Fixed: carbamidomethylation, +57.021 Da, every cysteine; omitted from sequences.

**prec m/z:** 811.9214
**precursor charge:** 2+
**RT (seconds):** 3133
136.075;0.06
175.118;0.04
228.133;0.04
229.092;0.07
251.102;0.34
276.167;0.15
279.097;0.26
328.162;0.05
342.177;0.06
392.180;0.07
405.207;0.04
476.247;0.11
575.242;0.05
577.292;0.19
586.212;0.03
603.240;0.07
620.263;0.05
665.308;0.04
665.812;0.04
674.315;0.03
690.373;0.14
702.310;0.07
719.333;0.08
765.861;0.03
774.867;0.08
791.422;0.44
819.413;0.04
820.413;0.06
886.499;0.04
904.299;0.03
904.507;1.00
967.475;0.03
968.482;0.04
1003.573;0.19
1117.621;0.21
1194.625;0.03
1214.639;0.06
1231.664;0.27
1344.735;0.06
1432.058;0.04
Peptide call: DYLNNVLTLTAETR (99%)
Mods: none; Formula: C70H115N19O25; Bond coverage: 12 of 13
Identified fragments:
ion	m/z
y8	904.507
y7	791.422
a2	251.102
y11	1231.664
b2	279.097
y10	1117.621
y5	577.292
y9	1003.573
y2	276.167
y6	690.373
y4	476.247
b6	719.333
b6-NH3	702.310
internal-NN	229.092
b5-NH3	603.240
b3	392.180
y11-NH3	1214.639
y12	1344.735
immonium Y	136.075
internal-LNN	342.177
internal-NNV	328.162
b5	620.263
y3	405.207
y8-H2O	886.499
y1	175.118
internal-LN	228.133

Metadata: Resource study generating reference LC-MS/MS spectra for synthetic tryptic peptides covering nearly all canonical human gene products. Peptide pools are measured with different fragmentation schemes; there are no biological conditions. Recorded for this sample: run type: standard. The peptide ions were fragmented by HCD. Origin: chemical peptide synthesis.